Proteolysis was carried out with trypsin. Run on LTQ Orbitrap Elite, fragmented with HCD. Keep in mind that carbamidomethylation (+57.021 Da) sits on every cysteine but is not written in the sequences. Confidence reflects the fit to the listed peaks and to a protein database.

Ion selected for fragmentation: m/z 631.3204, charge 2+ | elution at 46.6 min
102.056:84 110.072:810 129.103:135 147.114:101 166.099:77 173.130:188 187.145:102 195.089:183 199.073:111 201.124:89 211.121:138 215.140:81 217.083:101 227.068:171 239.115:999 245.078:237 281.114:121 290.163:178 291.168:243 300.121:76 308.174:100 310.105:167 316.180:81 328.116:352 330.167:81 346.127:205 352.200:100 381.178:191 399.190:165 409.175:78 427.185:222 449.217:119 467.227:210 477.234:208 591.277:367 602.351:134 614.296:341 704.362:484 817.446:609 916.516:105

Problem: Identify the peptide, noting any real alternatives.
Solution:
#1 EDTVLLNGEGSK (confident, 99%)

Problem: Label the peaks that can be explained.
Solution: y8 at 817.446 | y7 at 704.362 | y6 at 591.277 | b3-H2O at 328.116 | y3 at 291.168 | b2 at 245.078 | b4-H2O at 427.185 | y5 at 477.234 | b3 at 346.127 | int TV-CO at 173.130 | b2-H2O at 227.068 | y1-H2O at 129.103 | y9 at 916.516 | y1 at 147.114 | a2 at 217.083 | int TV at 201.124 | a1 at 102.056